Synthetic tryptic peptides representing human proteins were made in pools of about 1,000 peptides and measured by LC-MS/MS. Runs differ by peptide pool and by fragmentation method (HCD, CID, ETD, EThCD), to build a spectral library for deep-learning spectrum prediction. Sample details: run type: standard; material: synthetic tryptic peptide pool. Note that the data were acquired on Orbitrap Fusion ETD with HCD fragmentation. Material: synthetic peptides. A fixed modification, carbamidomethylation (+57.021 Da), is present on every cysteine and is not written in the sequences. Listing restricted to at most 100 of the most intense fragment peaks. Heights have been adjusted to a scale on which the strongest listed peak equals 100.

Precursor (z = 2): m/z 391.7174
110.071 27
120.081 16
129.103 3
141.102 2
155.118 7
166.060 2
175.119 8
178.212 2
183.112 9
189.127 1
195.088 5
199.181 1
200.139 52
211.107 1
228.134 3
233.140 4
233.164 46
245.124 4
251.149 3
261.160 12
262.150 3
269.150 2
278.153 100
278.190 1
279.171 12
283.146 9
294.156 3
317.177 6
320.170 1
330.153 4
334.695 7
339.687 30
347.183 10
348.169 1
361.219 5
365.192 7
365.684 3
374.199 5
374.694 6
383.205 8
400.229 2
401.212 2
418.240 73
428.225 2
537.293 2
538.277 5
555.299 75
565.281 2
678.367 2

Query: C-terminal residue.
Arginine, written R.

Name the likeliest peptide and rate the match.
NIHGVSR [0.99]

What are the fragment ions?
ion	m/z
y5^2+	278.153
y5	555.299
y4	418.240
a2	200.139
immonium H	110.071
b3-18	347.183
precursor-17^2+	383.205
y1	175.119
b3	365.192
y6^2+	334.695
y3	361.219
internal-HG	195.088
y5-17	538.277
y2-17	245.124
internal-IH	251.149
internal-HGV	294.156
b2	228.134
y2	262.150
y4-17	401.212
y4-18	400.229
y5-18	537.293
y5-18^2+	269.150
b3-17	348.169
b2-17	211.107

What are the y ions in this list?
y1, y2, y3, y4, y5 and y6.

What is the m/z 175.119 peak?
m/z 175.119 is due to y1, that is, the last residue (R), charge 1+.

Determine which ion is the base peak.
The ion y5^2+ accounts for m/z 278.153: the last 5 residues (HGVSR), charge 2+.

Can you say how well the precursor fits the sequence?
With a calculated m/z of 391.7170, the error comes to +1.0 ppm.